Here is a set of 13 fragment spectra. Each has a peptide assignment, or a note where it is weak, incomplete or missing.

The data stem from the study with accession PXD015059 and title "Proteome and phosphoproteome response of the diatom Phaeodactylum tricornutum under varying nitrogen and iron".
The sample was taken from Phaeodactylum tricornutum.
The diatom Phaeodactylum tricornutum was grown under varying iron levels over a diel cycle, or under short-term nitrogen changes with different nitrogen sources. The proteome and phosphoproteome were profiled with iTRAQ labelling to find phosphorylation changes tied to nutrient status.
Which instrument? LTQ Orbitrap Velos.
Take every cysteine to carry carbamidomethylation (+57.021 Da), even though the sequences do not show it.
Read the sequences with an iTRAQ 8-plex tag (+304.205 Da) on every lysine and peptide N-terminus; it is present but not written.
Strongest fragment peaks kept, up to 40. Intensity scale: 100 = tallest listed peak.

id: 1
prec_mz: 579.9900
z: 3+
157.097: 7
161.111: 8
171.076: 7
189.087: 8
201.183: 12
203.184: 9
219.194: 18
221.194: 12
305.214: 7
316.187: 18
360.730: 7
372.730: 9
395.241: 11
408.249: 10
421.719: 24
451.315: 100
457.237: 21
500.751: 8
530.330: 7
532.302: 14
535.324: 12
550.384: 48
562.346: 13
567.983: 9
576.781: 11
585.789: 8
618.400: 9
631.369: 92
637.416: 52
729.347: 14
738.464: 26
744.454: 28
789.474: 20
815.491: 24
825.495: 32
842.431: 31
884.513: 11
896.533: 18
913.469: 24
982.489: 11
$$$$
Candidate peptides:
1. T(ph)GSVLASTSVK - low
2. TGS(ph)VLASTSVK - very low
The doubt is over which residue is modified.
Observed mass: 1736.948 Da
Peak annotations (best match):
m/z 171.076: internal ST-H2O
m/z 189.087: internal ST
m/z 305.214: cleaved tag
m/z 360.730: y4-H2O++
m/z 451.315: y1+
m/z 532.302: b3-H3PO4+
m/z 550.384: y2+
m/z 631.369: b4-H3PO4+
m/z 637.416: y3+
m/z 729.347: b4+
m/z 738.464: y4+
m/z 744.454: b5-H3PO4+
m/z 815.491: b6-H3PO4+
m/z 825.495: y5+
m/z 842.431: b5+
m/z 896.533: y6+
m/z 913.469: b6+
m/z 982.489: b7-H2O+

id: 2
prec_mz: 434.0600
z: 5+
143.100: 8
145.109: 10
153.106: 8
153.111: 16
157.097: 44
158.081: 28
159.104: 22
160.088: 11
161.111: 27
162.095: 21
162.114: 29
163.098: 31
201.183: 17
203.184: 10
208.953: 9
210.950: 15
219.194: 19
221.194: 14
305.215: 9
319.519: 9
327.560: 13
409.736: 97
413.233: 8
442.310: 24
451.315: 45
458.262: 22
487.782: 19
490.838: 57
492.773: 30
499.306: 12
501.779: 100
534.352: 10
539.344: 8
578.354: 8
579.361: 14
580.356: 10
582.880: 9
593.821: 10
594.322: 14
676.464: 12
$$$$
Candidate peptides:
1. IREDPSPSPKK - fairly high
Modified residues: only the fixed ones
Intensity explained: 50%
Cleavages seen: 7 of 10
Observed mass: 2165.264 Da
Peak annotations:
m/z 305.215: cleaved tag
m/z 327.560: y3+++
m/z 409.736: b4++
m/z 442.310: y2++
m/z 451.315: y1+
m/z 458.262: b5++
m/z 490.838: y3++
m/z 492.773: b6-H2O++
m/z 501.779: b6++
m/z 534.352: y4++
m/z 582.880: y5++
m/z 593.821: b8++
m/z 594.322: b8++ M+1

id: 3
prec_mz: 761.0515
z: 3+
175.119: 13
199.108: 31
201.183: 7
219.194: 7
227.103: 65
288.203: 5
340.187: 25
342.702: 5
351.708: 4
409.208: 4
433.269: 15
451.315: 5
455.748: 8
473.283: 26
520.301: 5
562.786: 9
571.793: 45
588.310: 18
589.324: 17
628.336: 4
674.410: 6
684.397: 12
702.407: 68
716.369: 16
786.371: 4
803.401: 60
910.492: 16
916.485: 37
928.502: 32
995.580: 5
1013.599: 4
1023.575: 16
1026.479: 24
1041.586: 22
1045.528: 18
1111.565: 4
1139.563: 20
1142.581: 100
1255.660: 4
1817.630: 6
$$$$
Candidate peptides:
1. QSS(ph)LPELPELSQDGQIR - fairly high
Modified residues: phosphorylation on S3
Intensity explained: 87%
Cleavages seen: 12 of 16
Observed mass: 2280.133 Da
Peak annotations:
m/z 175.119: y1+
m/z 199.108: internal PE-CO
m/z 227.103: internal PE
m/z 288.203: y2+
m/z 340.187: internal LPE
m/z 433.269: b1+
m/z 473.283: y4+
m/z 520.301: b2+
m/z 562.786: y10-H2O++
m/z 571.793: y10++
m/z 588.310: y5+
m/z 589.324: b3-H3PO4+
m/z 628.336: y11++
m/z 702.407: b4-H3PO4+
m/z 716.369: y6+
m/z 786.371: y7-NH3+
m/z 803.401: y7+
m/z 916.485: y8+
m/z 928.502: b6-H3PO4+
m/z 1026.479: b6+
m/z 1041.586: b7-H3PO4+
m/z 1045.528: y9+
m/z 1111.565: a7+
m/z 1139.563: b7+
m/z 1142.581: y10+
m/z 1255.660: y11+

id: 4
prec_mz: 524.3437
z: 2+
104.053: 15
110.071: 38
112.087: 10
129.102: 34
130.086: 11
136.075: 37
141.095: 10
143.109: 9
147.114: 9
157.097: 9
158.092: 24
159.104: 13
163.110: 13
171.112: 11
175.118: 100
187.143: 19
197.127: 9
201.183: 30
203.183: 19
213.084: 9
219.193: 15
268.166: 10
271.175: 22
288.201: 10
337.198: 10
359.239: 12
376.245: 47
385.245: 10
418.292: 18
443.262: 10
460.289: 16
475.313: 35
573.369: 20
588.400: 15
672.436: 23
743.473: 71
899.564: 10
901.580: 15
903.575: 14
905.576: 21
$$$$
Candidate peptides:
1. AVITALR - high
Modified residues: only the fixed ones
Intensity explained: 43%
Cleavages seen: 6 of 6
Observed mass: 1046.673 Da
Peak annotations:
m/z 112.087: imm(R-NH3)
m/z 158.092: y1-NH3+
m/z 175.118: y1+
m/z 271.175: y2-NH3+
m/z 288.201: y2+
m/z 359.239: y3+
m/z 376.245: b1+
m/z 385.245: internal VITA
m/z 443.262: y4-NH3+
m/z 460.289: y4+
m/z 475.313: b2+
m/z 573.369: y5+
m/z 588.400: b3+
m/z 672.436: y6+

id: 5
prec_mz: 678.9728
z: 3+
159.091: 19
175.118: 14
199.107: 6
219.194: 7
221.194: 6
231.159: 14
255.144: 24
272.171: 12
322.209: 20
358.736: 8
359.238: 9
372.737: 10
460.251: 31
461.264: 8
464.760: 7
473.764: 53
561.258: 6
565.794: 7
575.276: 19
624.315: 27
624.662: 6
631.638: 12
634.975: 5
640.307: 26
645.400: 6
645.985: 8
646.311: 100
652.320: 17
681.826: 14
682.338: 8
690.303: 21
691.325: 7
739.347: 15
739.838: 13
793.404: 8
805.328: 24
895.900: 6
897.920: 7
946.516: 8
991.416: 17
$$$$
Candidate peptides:
1. RLS(ph)TSDWDDDSTPR - fairly high
2. RLST(ph)SDWDDDSTPR - very low
The doubt is over which residue is modified.
Modified residues: phosphorylation on S3
Intensity explained: 74%
Cleavages seen: 8 of 13
Observed mass: 2033.897 Da
Peak annotations (best match):
m/z 159.091: imm(W)
m/z 175.118: y1+
m/z 199.107: internal TP
m/z 231.159: b1++
m/z 255.144: y2-NH3+
m/z 272.171: y2+
m/z 322.209: b3-H3PO4++
m/z 372.737: b4-H3PO4++
m/z 460.251: y4+
m/z 473.764: b6-H3PO4++
m/z 575.276: y5+
m/z 624.315: b8-H3PO4++
m/z 646.311: prec-H3PO4+++
m/z 681.826: b9-H3PO4++
m/z 682.338: b9-H3PO4++ M+1
m/z 690.303: y6+
m/z 739.347: b10-H3PO4++
m/z 739.838: b10-H3PO4++ M+1
m/z 805.328: y7+
m/z 946.516: b6-H3PO4+
m/z 991.416: y8+

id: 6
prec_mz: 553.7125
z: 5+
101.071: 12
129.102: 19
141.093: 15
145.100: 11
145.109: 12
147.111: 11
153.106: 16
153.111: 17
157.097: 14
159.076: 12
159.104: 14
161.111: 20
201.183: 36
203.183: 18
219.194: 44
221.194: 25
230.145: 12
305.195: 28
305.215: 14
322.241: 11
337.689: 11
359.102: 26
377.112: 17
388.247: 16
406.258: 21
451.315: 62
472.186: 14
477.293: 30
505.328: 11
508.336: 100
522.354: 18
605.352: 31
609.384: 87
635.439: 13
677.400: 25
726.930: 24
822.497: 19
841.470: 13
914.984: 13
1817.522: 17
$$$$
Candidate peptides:
1. TAQSTQKVNDM(ox)LGGVTGK picked at isotope +1 - high
Modified residues: oxidation on M11
Intensity explained: 58%
Cleavages seen: 11 of 17
Observed mass: 2763.526 Da (M+1 peak)
Peak annotations:
m/z 101.071: imm(Q)
m/z 129.102: internal GV-CO
m/z 157.097: internal GV
m/z 159.076: internal TG
m/z 305.195: y3++
m/z 305.215: cleaved tag
m/z 377.112: internal NDM(ox)
m/z 406.258: b1+
m/z 451.315: y1+
m/z 477.293: b2+
m/z 508.336: y2+
m/z 605.352: b3+
m/z 609.384: y3+
m/z 677.400: b7++
m/z 726.930: b8++
m/z 822.497: y6+
m/z 841.470: b10++
m/z 914.984: b11++

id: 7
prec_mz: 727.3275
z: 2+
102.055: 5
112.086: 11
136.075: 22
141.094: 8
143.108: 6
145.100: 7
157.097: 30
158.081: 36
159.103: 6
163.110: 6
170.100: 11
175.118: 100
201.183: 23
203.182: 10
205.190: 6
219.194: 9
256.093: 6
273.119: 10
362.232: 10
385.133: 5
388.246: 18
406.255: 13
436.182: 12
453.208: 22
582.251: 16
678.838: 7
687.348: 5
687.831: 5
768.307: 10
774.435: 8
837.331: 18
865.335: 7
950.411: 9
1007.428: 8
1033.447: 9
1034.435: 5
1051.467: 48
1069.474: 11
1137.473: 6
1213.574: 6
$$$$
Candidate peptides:
1. TLS(ph)GEEYDR - high
Modified residues: phosphorylation on S3
Intensity explained: 45%
Cleavages seen: 5 of 8
Observed mass: 1452.640 Da
Peak annotations:
m/z 102.055: imm(E)
m/z 112.086: imm(R-NH3)
m/z 136.075: imm(Y)
m/z 175.118: y1+
m/z 273.119: y2-NH3+
m/z 406.255: b1+
m/z 436.182: y3-NH3+
m/z 453.208: y3+
m/z 582.251: y4+
m/z 768.307: y6+
m/z 774.435: b5-H3PO4+
m/z 837.331: y7-H3PO4+
m/z 950.411: y8-H3PO4+

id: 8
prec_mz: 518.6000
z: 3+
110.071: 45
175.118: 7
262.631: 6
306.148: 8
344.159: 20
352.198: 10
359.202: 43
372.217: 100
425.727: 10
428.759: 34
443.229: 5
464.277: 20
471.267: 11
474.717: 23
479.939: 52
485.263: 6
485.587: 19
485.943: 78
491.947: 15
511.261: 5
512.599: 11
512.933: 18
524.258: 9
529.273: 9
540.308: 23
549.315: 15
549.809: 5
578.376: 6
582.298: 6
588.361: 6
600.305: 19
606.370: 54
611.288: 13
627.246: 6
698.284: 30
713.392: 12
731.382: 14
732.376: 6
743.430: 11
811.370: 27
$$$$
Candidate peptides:
1. STIHLATS(ph)PSR - fairly high
Modified residues: phosphorylation on S8
Intensity explained: 73%
Cleavages seen: 6 of 10
Observed mass: 1552.778 Da
Peak annotations:
m/z 110.071: imm(H)
m/z 175.118: y1+
m/z 352.198: internal TIH
m/z 359.202: y3+
m/z 372.217: b4++
m/z 425.727: y8-H3PO4++
m/z 428.759: b5++
m/z 464.277: b6++
m/z 474.717: y8++
m/z 485.943: prec-H3PO4+++
m/z 512.599: prec-H2O+++
m/z 512.933: prec-NH3+++
m/z 529.273: y5-H3PO4+
m/z 549.315: b8-H3PO4++
m/z 549.809: b8-H3PO4++ M+1
m/z 578.376: a3+
m/z 588.361: b3-H2O+
m/z 600.305: y6-H3PO4+
m/z 606.370: b3+
m/z 627.246: y5+
m/z 698.284: y6+
m/z 713.392: y7-H3PO4+
m/z 743.430: b4+
m/z 811.370: y7+

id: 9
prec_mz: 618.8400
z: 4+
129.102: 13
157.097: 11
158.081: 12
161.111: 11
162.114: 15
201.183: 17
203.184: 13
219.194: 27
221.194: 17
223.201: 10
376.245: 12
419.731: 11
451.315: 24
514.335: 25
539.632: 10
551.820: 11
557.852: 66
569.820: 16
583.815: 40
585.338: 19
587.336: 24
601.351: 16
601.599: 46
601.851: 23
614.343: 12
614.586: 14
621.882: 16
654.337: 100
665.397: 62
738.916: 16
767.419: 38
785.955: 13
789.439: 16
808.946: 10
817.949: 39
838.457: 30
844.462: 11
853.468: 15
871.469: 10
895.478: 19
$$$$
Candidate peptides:
1. AYDIAGTM(ox)SQSSGKK - high
Modified residues: oxidation on M8
Intensity explained: 59%
Cleavages seen: 11 of 14
Observed mass: 2471.331 Da
Peak annotations:
m/z 376.245: b1+
m/z 451.315: y1+
m/z 514.335: y4++
m/z 557.852: y5++
m/z 614.343: prec-H2O++++
m/z 614.586: prec-NH3++++
m/z 621.882: y6++
m/z 654.337: b3+
m/z 665.397: y7++
m/z 738.916: y8++
m/z 767.419: b4+
m/z 785.955: y10-CH4SO++
m/z 789.439: y9++
m/z 808.946: y10-H2O++
m/z 817.949: y10++
m/z 838.457: b5+
m/z 844.462: y11-H2O++
m/z 853.468: y11++
m/z 895.478: b6+

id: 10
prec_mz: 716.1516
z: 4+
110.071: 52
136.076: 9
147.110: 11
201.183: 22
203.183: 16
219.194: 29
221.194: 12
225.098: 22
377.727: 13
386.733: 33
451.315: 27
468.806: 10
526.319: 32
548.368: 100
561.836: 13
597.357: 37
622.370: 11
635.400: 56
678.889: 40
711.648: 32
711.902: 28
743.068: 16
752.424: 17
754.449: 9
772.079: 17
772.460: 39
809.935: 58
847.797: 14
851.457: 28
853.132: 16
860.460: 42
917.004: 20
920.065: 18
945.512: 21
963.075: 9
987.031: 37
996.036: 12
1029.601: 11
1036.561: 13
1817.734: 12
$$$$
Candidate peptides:
1. KAQDAAYFDTLGTVHSPK - high
Modified residues: only the fixed ones
Intensity explained: 84%
Cleavages seen: 15 of 17
Observed mass: 2860.577 Da
Peak annotations:
m/z 110.071: imm(H)
m/z 136.076: imm(Y)
m/z 225.098: internal HS
m/z 377.727: y4-H2O++
m/z 386.733: y4++
m/z 451.315: y1+
m/z 468.806: b3++
m/z 526.319: b4++
m/z 548.368: y2+
m/z 561.836: b5++
m/z 597.357: b6++
m/z 622.370: y9++
m/z 635.400: y3+
m/z 678.889: b7++
m/z 711.648: prec-H2O++++
m/z 711.902: prec-H2O++++ M+1
m/z 743.068: b15+++
m/z 752.424: b8++
m/z 754.449: y4-H2O+
m/z 772.079: b16+++
m/z 772.460: y4+
m/z 809.935: b9++
m/z 851.457: b10-H2O++
m/z 860.460: b10++
m/z 917.004: b11++
m/z 945.512: b12++
m/z 987.031: b13-H2O++
m/z 996.036: b13++
m/z 1029.601: y7+
m/z 1036.561: b14-H2O++

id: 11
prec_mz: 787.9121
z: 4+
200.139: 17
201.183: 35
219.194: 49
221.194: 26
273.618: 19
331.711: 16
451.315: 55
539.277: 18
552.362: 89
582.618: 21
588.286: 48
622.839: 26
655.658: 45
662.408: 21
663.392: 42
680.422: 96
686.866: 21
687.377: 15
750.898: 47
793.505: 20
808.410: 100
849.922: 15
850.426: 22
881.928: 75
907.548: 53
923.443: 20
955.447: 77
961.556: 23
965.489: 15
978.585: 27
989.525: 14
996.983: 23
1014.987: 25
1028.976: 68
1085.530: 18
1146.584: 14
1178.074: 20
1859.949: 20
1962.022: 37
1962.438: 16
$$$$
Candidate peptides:
1. TKGSM(ox)DQQDM(ox)M(ox)FLANIQTK picked at isotope +1 - high
Modified residues: oxidation on M5, oxidation on M10 and oxidation on M11
Intensity explained: 63%
Cleavages seen: 13 of 18
Observed mass: 3147.619 Da (M+1 peak)
Peak annotations:
m/z 331.711: y3-H2O++
m/z 451.315: y1+
m/z 552.362: y2+
m/z 622.839: b6++
m/z 662.408: y3-H2O+
m/z 663.392: y3-NH3+
m/z 680.422: y3+
m/z 686.866: b7++
m/z 687.377: b7++ M+1
m/z 750.898: b8++
m/z 793.505: y4+
m/z 808.410: b9++
m/z 881.928: b10++
m/z 907.548: y5+
m/z 955.447: b11++
m/z 961.556: y6-NH3+
m/z 978.585: y6+
m/z 1028.976: b12++
m/z 1085.530: b13++

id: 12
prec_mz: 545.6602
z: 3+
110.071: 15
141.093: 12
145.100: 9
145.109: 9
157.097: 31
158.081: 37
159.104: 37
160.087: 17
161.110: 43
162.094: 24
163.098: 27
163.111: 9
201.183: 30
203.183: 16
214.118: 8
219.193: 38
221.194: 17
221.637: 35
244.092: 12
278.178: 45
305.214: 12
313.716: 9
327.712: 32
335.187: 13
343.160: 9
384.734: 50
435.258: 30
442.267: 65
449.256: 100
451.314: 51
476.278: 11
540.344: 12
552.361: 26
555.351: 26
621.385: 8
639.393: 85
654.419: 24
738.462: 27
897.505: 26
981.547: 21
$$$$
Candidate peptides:
1. HLVNEVSTK - high
Modified residues: only the fixed ones
Intensity explained: 61%
Cleavages seen: 8 of 8
Observed mass: 1633.959 Da
Peak annotations:
m/z 110.071: imm(H)
m/z 214.118: internal VN
m/z 221.637: b1++
m/z 244.092: internal NE
m/z 278.178: b2++
m/z 305.214: cleaved tag
m/z 327.712: b3++
m/z 343.160: internal VNE
m/z 384.734: b4++
m/z 442.267: b1+
m/z 449.256: b5++
m/z 451.314: y1+
m/z 552.361: y2+
m/z 555.351: b2+
m/z 621.385: y3-H2O+
m/z 639.393: y3+
m/z 654.419: b3+
m/z 738.462: y4+
m/z 897.505: b5+
m/z 981.547: y6+

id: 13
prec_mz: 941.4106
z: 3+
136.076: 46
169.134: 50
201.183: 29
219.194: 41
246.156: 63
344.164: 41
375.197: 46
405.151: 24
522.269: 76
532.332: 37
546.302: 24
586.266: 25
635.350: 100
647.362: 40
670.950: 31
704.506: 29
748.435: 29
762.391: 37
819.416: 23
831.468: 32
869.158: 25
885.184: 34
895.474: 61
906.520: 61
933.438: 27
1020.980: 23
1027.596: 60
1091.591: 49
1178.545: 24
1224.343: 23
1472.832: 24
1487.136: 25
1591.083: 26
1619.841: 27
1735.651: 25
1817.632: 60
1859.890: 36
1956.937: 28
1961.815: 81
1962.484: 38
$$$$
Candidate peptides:
1. GVADDGNGNNS(ph)DDDPVM(ox)LLFEAR picked at isotope +1 - low
2. GVADDGNGNN(deam)S(ph)DDDPVM(ox)LLFEAR - very low
3. GVADDGNGN(deam)NS(ph)DDDPVM(ox)LLFEAR - very low
4. GVADDGN(deam)GNNS(ph)DDDPVM(ox)LLFEAR - very low
The extra dalton could be deamidation or an isotope peak.
Observed mass: 2821.210 Da (M+1 peak)
Peak annotations (best match):
m/z 246.156: y2+
m/z 344.164: internal PVM(ox)
m/z 375.197: y3+
m/z 522.269: y4+
m/z 532.332: b3+
m/z 546.302: y9++
m/z 635.350: y5+
m/z 647.362: b4+
m/z 748.435: y6+
m/z 762.391: b5+
m/z 819.416: b6+
m/z 831.468: y7-CH4SO+
m/z 895.474: y7+
m/z 933.438: b7+
m/z 1027.596: y9-CH4SO+
m/z 1091.591: y9+